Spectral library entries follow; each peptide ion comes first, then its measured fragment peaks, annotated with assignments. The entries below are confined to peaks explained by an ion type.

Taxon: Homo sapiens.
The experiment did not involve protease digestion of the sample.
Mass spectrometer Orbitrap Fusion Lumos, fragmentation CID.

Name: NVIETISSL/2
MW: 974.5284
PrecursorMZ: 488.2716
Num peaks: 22
175.072 6 int. SS
186.124 10 a2
201.123 2 y2-18
214.119 7 b2
219.134 11 y2
243.134 6 int. IE
288.155 7 y3-18
306.166 74 y3
327.203 8 b3
419.249 11 y4
456.246 18 b4
502.289 9 y5-18
520.298 19 y5
557.293 16 b5
649.341 11 y6
652.369 25 b6-18
670.378 100 b6
744.417 5 y7-18
757.410 16 b7
762.427 16 y7
826.435 6 b8-18
844.447 9 b8
Estimated probability: 99%

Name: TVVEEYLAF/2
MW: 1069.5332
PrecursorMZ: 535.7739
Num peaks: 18
166.087 24 y1
173.128 1 a2
201.123 1 b2
237.123 17 y2
300.192 1 b3
350.208 11 y3
429.235 4 b4
513.268 17 y4
540.266 1 b5-18
558.279 17 b5
642.314 4 y5
721.341 21 b6
771.357 4 y6
816.413 9 b7-18
834.425 28 b7
870.424 4 y7
887.453 28 b8-18
905.464 100 b8
Estimated probability: 99%

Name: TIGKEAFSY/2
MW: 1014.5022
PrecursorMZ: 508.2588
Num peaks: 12
182.082 10 y1
187.145 30 a2
215.139 14 b2
244.166 6 a3
269.114 9 y2
409.210 3 b8-17^2
416.183 3 y3
457.737 2 y8^2
600.337 5 b6
747.406 13 b7
801.380 100 y7
834.437 12 b8
Estimated probability: 99%

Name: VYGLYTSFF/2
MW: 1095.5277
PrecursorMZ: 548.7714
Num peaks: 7
400.186 35 y3
433.245 42 b4
501.234 90 y4
596.307 100 b5
664.295 63 y5
697.355 33 b6
931.451 62 b8
Estimated probability: 99%